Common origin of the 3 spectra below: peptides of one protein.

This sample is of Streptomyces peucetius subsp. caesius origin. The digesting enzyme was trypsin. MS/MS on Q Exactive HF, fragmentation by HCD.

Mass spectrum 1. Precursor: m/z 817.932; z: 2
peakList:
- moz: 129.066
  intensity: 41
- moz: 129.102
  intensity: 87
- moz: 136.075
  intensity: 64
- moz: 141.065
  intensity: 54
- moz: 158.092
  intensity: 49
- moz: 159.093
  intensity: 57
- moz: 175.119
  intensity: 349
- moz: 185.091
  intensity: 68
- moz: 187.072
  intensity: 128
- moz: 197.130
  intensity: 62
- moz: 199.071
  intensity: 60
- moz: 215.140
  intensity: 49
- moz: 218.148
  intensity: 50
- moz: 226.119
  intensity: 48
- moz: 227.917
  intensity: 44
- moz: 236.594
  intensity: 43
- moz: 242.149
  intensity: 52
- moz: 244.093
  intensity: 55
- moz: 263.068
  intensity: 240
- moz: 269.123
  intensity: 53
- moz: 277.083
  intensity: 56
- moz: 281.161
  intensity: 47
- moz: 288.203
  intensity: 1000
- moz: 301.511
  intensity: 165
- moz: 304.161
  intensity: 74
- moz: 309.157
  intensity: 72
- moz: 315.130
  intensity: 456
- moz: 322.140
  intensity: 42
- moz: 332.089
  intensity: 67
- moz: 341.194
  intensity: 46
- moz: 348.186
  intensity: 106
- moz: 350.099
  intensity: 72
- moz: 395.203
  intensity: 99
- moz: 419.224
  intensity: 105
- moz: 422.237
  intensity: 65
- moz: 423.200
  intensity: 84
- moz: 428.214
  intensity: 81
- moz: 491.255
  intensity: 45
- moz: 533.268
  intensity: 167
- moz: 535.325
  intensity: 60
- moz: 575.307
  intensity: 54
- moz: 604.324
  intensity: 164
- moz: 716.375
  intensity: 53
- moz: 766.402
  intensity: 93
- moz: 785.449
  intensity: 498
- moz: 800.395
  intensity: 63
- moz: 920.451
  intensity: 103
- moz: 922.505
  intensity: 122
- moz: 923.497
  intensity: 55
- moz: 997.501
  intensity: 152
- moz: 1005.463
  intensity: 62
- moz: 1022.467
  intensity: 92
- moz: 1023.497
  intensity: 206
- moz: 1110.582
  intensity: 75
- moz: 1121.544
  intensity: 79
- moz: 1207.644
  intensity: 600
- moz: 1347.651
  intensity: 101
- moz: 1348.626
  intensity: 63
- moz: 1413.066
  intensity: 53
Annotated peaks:
288.203	y2
1207.644	y11
785.449	y7
315.130	b3
175.119	y1
604.324	y11++
187.072	b2
922.505	y8
1347.651	b13
423.200	int PSTH
428.214	b4
1110.582	y10
185.091	int PS
197.130	int IT-H2O
244.093	int DQ
575.307	y5
716.375	y13-NH3++
242.149	int QL
215.140	int IT
158.092	y1-NH3
ID: ADQLPSTHPITADIR
Probability correct: 0.99

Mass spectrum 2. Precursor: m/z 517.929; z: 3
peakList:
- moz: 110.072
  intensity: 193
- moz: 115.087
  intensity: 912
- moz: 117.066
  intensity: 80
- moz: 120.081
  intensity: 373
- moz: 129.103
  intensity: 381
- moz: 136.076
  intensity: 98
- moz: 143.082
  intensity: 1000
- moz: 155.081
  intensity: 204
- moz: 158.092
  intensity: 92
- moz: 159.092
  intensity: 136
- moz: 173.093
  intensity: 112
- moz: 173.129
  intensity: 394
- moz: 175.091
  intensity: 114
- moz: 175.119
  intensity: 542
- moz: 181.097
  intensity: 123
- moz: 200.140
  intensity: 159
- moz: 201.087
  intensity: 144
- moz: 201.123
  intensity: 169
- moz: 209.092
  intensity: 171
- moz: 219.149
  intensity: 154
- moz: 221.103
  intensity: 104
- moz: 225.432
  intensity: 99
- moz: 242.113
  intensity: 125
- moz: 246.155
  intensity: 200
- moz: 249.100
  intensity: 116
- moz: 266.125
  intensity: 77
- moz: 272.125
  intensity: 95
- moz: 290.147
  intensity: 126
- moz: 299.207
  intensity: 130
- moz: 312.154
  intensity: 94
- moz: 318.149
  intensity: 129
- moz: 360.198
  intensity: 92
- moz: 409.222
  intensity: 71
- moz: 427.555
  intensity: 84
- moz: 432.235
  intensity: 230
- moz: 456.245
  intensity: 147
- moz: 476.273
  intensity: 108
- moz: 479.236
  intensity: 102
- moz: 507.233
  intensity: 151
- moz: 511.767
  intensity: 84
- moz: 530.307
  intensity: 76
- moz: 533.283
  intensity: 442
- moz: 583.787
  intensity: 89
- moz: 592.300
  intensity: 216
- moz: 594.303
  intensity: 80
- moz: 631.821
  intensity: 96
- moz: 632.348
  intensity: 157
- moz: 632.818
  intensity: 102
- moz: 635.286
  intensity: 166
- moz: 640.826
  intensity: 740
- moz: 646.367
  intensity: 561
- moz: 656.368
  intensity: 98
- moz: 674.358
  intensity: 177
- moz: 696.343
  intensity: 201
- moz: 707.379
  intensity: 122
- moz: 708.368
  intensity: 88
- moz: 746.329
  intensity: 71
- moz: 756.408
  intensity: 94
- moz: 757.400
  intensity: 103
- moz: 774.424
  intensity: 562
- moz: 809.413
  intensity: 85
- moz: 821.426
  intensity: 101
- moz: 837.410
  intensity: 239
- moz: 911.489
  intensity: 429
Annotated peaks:
143.082	b2
115.087	a2
640.826	y11++
774.424	y6
646.367	y5
175.119	y1
533.283	y4
911.489	y7
432.235	y3
592.300	y10++
155.081	int PG
696.343	y12-H2O++
246.155	y2
110.072	immonium H
635.286	int PGSQHQ
507.233	int PGSQH
456.245	y7++
201.087	int AE
159.092	immonium W
242.113	int PGS
173.093	int AE-CO
757.400	y6-NH3
631.821	y11-H2O++
272.125	b3
756.408	y6-H2O
158.092	y1-NH3
583.787	y10-NH3++
427.555	y11+++
511.767	y8-NH3++
266.125	int QH
ID: AAEPGSQHQLTWAR
Probability correct: 0.99

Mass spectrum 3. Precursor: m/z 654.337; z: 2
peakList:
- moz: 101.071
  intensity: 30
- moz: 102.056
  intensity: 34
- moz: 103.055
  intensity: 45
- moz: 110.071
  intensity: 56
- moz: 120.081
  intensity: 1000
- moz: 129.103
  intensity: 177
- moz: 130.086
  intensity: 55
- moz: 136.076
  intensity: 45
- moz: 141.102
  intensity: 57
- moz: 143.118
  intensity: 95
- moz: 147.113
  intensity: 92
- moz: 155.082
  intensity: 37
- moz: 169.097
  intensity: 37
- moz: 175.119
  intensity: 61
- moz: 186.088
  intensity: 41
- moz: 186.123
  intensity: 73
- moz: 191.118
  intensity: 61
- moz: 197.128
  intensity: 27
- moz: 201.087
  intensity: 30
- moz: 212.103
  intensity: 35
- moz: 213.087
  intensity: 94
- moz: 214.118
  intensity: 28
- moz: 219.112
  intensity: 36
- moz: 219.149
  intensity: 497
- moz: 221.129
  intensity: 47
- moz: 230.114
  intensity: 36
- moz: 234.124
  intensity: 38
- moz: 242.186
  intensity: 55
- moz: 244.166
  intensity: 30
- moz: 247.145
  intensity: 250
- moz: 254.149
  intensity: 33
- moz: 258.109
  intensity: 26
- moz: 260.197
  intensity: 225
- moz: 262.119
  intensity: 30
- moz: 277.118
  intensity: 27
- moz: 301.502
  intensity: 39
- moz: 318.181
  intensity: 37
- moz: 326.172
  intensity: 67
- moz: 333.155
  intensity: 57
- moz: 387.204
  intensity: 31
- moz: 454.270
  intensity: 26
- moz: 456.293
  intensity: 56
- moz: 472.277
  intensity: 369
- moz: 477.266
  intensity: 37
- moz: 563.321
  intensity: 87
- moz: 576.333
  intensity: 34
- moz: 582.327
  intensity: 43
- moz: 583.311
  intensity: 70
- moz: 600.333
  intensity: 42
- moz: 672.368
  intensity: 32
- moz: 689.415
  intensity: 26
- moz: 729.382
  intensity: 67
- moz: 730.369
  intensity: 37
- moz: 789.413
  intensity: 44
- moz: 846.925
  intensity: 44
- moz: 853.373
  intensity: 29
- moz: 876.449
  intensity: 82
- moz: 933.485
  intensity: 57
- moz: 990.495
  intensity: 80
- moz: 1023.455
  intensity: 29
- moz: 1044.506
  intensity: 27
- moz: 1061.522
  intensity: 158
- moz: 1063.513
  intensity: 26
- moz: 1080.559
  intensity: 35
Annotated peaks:
120.081	immonium F
219.149	a2
472.277	y4
247.145	b2
260.197	y2
129.103	y1-H2O
1061.522	y9
213.087	int PD
147.113	y1
876.449	y7
990.495	y8
583.311	y5-NH3
326.172	int PDL
729.382	y6
191.118	int FA-CO
333.155	int FAN
242.186	y2-H2O
130.086	y1-NH3
582.327	y5-H2O
600.333	y5
186.088	int AN
234.124	int NF-CO
318.181	b3
219.112	int FA
230.114	int EQ-CO
102.056	immonium E
101.071	immonium Q
262.119	int NF
1044.506	y9-NH3
277.118	int FE
258.109	int EQ
454.270	y4-H2O
ID: VFANFEQPDLK
Probability correct: 0.99

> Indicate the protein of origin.
Aminopeptidase N (pepN, A0ABY6I5E3).

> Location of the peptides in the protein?
VFANFEQPDLK (143-153), ADQLPSTHPITADIR (367-381), AAEPGSQHQLTWAR (643-656).

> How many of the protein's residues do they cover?
40 of 853 residues; coverage 5%.